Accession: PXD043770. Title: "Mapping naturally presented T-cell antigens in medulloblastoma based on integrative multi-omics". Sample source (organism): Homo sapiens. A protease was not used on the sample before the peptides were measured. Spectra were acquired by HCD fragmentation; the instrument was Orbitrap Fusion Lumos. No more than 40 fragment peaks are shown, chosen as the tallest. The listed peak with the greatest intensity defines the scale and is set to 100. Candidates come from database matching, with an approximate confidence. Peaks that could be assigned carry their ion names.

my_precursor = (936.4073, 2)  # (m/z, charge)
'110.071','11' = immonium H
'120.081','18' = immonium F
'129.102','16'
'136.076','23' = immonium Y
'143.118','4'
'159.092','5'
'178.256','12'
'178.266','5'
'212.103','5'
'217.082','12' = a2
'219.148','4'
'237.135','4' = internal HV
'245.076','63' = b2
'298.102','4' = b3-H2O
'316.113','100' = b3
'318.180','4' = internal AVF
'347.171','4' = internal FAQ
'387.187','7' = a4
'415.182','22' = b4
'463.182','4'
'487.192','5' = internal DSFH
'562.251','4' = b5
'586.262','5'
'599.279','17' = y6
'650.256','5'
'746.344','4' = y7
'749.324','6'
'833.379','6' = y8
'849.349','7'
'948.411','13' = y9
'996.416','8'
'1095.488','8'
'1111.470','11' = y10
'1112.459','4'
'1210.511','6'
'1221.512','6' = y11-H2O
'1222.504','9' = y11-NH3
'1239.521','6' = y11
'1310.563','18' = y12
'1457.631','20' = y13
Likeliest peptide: DEAVFAQYDSFHVDSAA [high]
Modified residues: none
Elemental formula: C83H114N20O30
Monoisotopic mass: 1870.8010 Da
Precursor error: -0.5 ppm
Matched intensity: 79%
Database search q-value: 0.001
Protein match: Tenascin-X (TNXB, P22105)
Observed mass: 1870.800 Da